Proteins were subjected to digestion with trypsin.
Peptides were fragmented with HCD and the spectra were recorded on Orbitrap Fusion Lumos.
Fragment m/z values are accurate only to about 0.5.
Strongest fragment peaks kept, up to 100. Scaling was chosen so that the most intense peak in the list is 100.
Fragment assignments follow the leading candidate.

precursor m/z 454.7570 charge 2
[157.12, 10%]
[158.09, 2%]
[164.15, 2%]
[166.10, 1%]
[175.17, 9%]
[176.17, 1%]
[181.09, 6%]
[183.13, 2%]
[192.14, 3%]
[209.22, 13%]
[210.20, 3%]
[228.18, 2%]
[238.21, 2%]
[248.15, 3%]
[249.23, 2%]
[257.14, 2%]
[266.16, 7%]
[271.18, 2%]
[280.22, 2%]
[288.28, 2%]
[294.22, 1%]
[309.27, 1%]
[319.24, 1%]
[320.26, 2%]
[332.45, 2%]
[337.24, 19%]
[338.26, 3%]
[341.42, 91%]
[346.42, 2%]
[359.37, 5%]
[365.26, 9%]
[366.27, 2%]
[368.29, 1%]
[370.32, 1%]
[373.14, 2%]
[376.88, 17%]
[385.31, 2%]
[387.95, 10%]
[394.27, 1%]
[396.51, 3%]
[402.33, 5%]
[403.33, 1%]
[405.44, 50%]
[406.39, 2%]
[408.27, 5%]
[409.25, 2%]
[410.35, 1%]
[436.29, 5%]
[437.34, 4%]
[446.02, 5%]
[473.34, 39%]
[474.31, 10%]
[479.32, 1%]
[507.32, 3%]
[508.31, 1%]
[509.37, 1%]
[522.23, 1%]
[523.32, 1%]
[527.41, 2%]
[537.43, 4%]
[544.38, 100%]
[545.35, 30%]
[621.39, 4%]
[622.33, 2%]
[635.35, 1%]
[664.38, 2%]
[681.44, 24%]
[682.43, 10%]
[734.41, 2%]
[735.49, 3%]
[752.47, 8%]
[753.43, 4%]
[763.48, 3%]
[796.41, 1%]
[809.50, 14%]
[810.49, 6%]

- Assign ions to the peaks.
  175.17 -> y1 +R, 402.33 -> y3 +NI, 473.34 -> y4 +A, 544.38 -> y5 +A, 681.44 -> y6 +H, 341.42 -> y6²⁺, 752.47 -> y7 +A, 376.88 -> y7²⁺, 809.50 -> y8 +G, 405.44 -> y8²⁺, 157.12 -> b2 +VG, 365.26 -> b4 +AH, 436.29 -> b5 +A, 507.32 -> b6 +A, 621.39 -> b7 +N, 271.18 -> y2-NH3, 527.41 -> y5-NH3, 735.49 -> y7-NH3, 337.24 -> a4, 408.27 -> a5, 366.27 -> b4 13C, 403.33 -> y3 13C, 474.31 -> y4 13C, 508.31 -> b6 13C, 545.35 -> y5 13C, 682.43 -> y6 13C, 753.43 -> y7 13C, 810.49 -> y8 13C

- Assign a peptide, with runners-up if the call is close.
  VGAHAANIR [near certain]

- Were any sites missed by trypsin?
  No missed cleavages.

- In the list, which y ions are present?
  y1, y3, y4, y5, y6, y7 and y8.

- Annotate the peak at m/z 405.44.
  m/z 405.44 represents y8²⁺, namely the last 8 residues (GAHAANIR), charge 2+.

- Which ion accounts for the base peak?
  The peak at m/z 544.38 is assigned to y5, which represents the last 5 residues (AANIR), charge 1+.